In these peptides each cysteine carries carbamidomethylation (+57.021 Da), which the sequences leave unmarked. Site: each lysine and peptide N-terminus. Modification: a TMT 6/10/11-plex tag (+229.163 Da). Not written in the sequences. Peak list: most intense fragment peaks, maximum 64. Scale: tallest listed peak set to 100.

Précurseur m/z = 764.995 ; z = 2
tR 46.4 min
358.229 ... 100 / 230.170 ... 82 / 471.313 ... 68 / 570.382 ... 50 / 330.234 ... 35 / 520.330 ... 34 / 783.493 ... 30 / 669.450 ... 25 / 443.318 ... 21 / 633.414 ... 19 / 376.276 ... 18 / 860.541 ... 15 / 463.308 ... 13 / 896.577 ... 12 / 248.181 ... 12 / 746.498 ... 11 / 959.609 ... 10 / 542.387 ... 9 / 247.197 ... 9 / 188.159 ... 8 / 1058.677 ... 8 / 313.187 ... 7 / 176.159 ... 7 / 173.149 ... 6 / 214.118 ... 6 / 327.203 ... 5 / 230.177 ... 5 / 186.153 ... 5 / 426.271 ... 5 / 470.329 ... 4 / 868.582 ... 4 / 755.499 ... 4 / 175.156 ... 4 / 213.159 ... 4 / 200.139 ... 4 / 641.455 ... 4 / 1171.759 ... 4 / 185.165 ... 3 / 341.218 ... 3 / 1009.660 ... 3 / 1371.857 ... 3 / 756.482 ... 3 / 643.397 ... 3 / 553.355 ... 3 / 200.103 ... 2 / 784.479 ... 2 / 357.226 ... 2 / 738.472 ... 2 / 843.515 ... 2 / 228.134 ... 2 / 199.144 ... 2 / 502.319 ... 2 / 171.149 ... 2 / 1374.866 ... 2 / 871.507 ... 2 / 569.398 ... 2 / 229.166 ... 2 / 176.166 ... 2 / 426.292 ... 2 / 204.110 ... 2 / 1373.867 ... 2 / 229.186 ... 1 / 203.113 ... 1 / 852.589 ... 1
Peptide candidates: {"QIVVNLLGSK": "high"}
Modifications: only the fixed ones; Molecular formula: C64[13C]8H127N15[15N]2O18; Calculated monoisotopic mass: 1527.9754 Da; Cleavages seen: 9 of 9; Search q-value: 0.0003; Protein match: Synaptojanin-1 (Synj1, Q62910); Organism: Rattus norvegicus; Residues the ladder does not order: none
Explained peaks: [(376.276, "y1"), (463.308, "y2"), (520.330, "y3"), (633.414, "y4"), (746.498, "y5"), (860.541, "y6"), (959.609, "y7"), (1058.677, "y8"), (1171.759, "y9"), (358.229, "b1"), (471.313, "b2"), (570.382, "b3"), (669.450, "b4"), (783.493, "b5"), (896.577, "b6"), (1009.660, "b7"), (502.319, "y3-H2O"), (843.515, "y6-NH3"), (553.355, "b3-NH3"), (330.234, "a1"), (443.318, "a2"), (542.387, "a3"), (641.455, "a4"), (755.499, "a5"), (868.582, "a6"), (756.482, "prec-NH3 2+"), (171.149, "internal-VV-CO"), (185.165, "internal-IV-CO"), (199.144, "internal-VV"), (200.139, "internal-NL-CO"), (213.159, "internal-IV"), (214.118, "internal-VN"), (228.134, "internal-NL"), (313.187, "internal-VVN"), (327.203, "internal-VNL"), (341.218, "internal-NLL"), (426.271, "internal-IVVN"), (230.170, "intact tag")]

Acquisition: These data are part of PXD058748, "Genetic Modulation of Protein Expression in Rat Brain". The sample originates from Rattus norvegicus. Conditions of this sample: material: whole brain. Proteins were proteolysed with trypsin. The mass spectrometer used was Orbitrap Fusion, with HCD as the fragmentation method.